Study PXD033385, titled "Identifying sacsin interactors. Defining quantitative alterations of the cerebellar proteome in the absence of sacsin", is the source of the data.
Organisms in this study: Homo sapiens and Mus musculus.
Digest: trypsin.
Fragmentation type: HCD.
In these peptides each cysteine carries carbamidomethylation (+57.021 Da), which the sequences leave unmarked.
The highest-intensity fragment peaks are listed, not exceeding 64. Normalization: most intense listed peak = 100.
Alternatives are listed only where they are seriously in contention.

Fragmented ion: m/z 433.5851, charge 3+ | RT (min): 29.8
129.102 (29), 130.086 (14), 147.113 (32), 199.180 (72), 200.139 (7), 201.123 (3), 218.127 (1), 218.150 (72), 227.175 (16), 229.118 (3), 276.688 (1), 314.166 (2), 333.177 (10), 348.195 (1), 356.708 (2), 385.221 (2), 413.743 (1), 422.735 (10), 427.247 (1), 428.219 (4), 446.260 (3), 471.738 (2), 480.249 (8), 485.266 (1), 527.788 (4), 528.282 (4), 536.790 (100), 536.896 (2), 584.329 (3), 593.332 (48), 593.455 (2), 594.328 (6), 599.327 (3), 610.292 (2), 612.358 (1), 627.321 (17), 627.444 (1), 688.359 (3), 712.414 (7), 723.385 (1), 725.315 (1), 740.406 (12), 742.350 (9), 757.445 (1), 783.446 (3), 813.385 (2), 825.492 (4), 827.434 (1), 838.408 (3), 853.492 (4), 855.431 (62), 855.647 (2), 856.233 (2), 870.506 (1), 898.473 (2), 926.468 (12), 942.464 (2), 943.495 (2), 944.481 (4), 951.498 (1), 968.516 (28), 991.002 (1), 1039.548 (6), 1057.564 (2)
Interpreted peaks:
- y1 +K, 147.11
- y2 +A, 218.15
- y3 +D, 333.18
- y4 +I, 446.26
- y7 +GGQ, 688.36
- y8++ +R, 422.74
- y9++ +D, 480.25
- y10++ +L, 536.79
- y11++ +L, 593.33
- b2 +LL, 227.18
- b8, 853.49
- b8++, 427.25
- y1-H2O, 129.10
- y1-NH3, 130.09
- y2-H2O, 200.14
- y2-NH3, 201.12
- y8-NH3, 827.43
- y9-NH3, 942.46
- y9-NH3++, 471.74
- y10-H2O++, 527.79
- y10-NH3++, 528.28
- y11-H2O++, 584.33
- a2, 199.18
- a8, 825.49
- int. LD, 229.12
- int. LDR, 385.22
Putative peptide: LLLDRGGQIDAK (0.99)
Mods: none; Elemental formula: C56H99N17O18; Calculated monoisotopic mass: 1297.7354 Da; Explained intensity: 68%; Bond coverage: 9 of 11; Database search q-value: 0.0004; Neutral mass: 1297.733 Da; Residues whose order the peaks leave open: G6-Q8